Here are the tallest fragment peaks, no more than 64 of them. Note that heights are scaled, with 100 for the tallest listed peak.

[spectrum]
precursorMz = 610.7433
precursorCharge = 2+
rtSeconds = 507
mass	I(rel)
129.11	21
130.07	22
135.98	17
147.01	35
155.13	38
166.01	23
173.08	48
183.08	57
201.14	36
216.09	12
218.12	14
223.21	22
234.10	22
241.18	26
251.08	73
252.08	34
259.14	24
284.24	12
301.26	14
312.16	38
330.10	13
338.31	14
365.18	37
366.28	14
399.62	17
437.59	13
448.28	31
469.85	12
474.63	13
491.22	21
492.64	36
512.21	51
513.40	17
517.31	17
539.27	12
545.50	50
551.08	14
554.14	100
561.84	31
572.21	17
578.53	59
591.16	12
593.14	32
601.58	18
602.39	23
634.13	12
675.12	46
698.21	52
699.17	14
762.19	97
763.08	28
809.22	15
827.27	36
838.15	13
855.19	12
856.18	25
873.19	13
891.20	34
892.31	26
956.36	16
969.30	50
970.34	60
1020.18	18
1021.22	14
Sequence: EAEESYM(ox)M(ox)AK (confidence 99%)
Theoretical neutral mass: 1219.4737 Da
Mass error: -1.3 ppm
Bonds covered: 8 of 9
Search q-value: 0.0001
Taxon: Homo sapiens
Order taken from the database: E1-A2
Peaks accounted for: 129.11 (y1-H2O+), 130.07 (y1-NH3+), 135.98 (Y immonium), 147.01 (y1+), 173.08 (a2+), 183.08 (b2-H2O+), 201.14 (b2+), 218.12 (y2+), 312.16 (b3-H2O+), 330.10 (b3+), 338.31 (y5++), 365.18 (y3+), 512.21 (y4+), 513.40 (y4+ isotope), 601.58 (precursor-H2O++), 675.12 (y5+), 762.19 (y6+), 763.08 (y6+ isotope), 838.15 (b7-H2O+), 856.18 (b7+), 873.19 (y7-H2O+), 891.20 (y7+), 1020.18 (y8+), 1021.22 (y8+ isotope)

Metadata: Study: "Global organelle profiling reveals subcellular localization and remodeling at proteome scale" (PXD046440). Species listed for the study: Homo sapiens and Human coronavirus OC43. The study maps the subcellular location of human proteins by immuno-capture of organelles and subcellular structures from HEK293 cells carrying CRISPR-introduced endogenous tags, followed by mass spectrometry. It also profiles how protein localization changes after infection with coronavirus OC43. A centrifugation-based nuclear/organelle/cytosol fractionation complements the immunoprecipitations. Recorded for this sample: strain: HEK293; material: cells. Protease used: trypsin. Acquisition: HCD on Orbitrap Fusion Lumos. Fragment masses are of low resolution, good to about 0.5 m/z.